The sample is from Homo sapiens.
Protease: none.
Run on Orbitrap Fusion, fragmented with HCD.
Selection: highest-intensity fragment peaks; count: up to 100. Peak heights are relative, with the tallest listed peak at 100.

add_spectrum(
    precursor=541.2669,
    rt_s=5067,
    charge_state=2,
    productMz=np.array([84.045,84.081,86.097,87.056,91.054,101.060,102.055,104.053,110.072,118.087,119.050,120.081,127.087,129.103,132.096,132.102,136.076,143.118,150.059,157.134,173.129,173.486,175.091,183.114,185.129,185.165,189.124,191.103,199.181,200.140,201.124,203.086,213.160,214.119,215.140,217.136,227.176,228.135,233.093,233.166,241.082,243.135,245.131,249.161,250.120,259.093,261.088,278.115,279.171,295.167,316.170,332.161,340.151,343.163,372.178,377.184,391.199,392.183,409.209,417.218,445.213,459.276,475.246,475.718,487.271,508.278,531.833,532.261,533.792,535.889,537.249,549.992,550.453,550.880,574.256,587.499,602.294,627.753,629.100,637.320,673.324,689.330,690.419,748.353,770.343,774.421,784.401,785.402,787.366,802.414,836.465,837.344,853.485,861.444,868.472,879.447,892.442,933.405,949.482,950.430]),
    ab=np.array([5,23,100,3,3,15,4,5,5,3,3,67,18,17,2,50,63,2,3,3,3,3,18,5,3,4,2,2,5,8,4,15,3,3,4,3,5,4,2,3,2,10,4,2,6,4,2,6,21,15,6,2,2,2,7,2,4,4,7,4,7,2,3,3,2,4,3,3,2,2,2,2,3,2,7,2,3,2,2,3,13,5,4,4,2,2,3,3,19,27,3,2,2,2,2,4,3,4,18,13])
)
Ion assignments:
mz,ion
132.102,y1+ +I
295.167,y2+ +Y
409.209,y3+ +N
508.278,y4+ +V
637.320,y5+ +E
879.447,y7+ +LE
203.086,b2+ +AM
316.170,b3+ +L
445.213,b4+ +E
574.256,b5+ +E
673.324,b6+ +V
787.366,b7+ +N
950.430,b8+ +Y
391.199,y3-H2O+
392.183,y3-NH3+
748.353,y6-H2O+
861.444,y7-H2O+
770.343,b7-NH3+
933.405,b8-NH3+
175.091,a2+
417.218,a4+
532.261,precursor-H2O++
214.119,int VN
215.140,int LE-CO
217.136,int ML-CO
241.082,int EE-H2O
243.135,int LE
245.131,int ML
250.120,int NY-CO
259.093,int EE
278.115,int NY
343.163,int EVN
372.178,int LEE
377.184,int VNY
84.045,immonium E-H2O
86.097,immonium L/I
87.056,immonium N
102.055,immonium E
104.053,immonium M
136.076,immonium Y
Sequence: AMLEEVNYI
P(correct): 0.99
Theoretical neutral mass: 1080.5161 Da
Matched intensity: 55%
Bond coverage: 7 of 8
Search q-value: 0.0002
Protein's organism: Homo sapiens